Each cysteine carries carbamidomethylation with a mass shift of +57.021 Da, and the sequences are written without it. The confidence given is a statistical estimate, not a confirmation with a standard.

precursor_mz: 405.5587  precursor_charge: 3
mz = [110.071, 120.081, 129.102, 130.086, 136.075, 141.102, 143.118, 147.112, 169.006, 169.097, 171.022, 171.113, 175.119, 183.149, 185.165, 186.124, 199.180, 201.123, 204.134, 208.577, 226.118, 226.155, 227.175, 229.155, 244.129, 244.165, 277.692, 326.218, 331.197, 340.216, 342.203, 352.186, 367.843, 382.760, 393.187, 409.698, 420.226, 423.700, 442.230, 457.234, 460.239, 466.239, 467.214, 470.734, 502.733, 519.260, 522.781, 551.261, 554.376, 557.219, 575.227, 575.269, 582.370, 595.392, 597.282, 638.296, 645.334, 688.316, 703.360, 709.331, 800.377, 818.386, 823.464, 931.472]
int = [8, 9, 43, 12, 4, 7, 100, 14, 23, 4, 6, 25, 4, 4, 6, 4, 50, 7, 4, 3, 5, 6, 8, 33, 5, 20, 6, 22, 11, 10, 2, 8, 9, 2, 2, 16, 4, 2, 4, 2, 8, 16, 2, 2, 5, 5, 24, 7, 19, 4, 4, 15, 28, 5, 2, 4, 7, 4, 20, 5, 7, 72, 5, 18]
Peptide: AVLIDKDQ[+0.9840]SPK (99%)
Mods: deamidation on Q8 | Precursor error: -0.9 ppm | Matched intensity: 63% | Bonds covered: 9 of 10 | Protein match: 3-hydroxyisobutyryl-CoA hydrolase, mitochondrial (HIBCH, Q6NVY1) | Residues: 348-358 | Organism: Homo sapiens | Measured neutral mass: 1213.654 Da
Peak assignments: a2 (143.12), y7 (818.39), int LI-CO (199.18), y1-H2O (129.10), b2 (171.11), y9(2+) (522.78), y2 (244.17), y6 (703.36), y8 (931.47), y8(2+) (466.24), y7(2+) (409.70), y5 (575.27), y1 (147.11), y1-NH3 (130.09), y3 (331.20), y4 (460.24), y6(2+) (352.19), int LI (227.18), y7-H2O (800.38), y2-H2O (226.16), int DK (244.13), y4-H2O (442.23), int LID (342.20), y8-H2O(2+) (457.23)

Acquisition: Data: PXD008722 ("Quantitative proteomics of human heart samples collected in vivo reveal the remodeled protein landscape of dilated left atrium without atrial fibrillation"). The sample was obtained from Homo sapiens. The sample: material: right atrium biopsy; clinical group: mitral valve regurgitation; fraction: 1. Peptides were generated by digestion with trypsin. The measurements used Q Exactive as the mass spectrometer and HCD for fragmentation.